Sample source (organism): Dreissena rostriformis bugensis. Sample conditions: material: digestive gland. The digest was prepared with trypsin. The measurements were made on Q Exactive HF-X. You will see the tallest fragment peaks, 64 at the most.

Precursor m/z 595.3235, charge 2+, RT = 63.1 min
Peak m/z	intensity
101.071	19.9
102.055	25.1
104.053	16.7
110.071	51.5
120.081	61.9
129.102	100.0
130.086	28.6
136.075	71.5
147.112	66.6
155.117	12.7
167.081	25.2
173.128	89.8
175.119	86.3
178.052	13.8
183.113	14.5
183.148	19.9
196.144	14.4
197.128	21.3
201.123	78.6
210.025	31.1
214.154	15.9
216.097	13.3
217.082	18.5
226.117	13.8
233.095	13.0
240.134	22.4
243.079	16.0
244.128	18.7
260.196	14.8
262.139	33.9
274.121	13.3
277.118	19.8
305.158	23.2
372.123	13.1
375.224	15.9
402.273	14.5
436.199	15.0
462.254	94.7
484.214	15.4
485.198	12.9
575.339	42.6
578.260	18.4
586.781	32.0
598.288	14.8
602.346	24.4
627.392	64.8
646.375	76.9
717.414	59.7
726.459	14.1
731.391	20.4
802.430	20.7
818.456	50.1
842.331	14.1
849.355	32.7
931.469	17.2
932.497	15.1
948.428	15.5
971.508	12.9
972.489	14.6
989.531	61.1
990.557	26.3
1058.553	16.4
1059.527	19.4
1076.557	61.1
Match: LSGNTAAISLDK, 99%
PTMs: none; Calculated monoisotopic mass: 1188.6350 Da; Precursor mass error: -2.2 ppm; Explained intensity: 51%; Protein match: 15-oxoprostaglandin 13-reductase (DPMN_053665, A0A9D4HP17); Order not shown by the fragments: none
Labelled peaks: y1 at 147.112, y2 at 262.139, y3 at 375.224, y4 at 462.254, y5 at 575.339, y6 at 646.375, y7 at 717.414, y8 at 818.456, y9 at 932.497, y10 at 989.531, y11 at 1076.557, b2 at 201.123, y1-H2O at 129.102, y1-NH3 at 130.086, y2-H2O at 244.128, y10-H2O at 971.508, y10-NH3 at 972.489, y11-H2O at 1058.553, y11-NH3 at 1059.527, b2-H2O at 183.113, b3-H2O at 240.134, b7-NH3 at 598.288, a2 at 173.128, internal NT at 216.097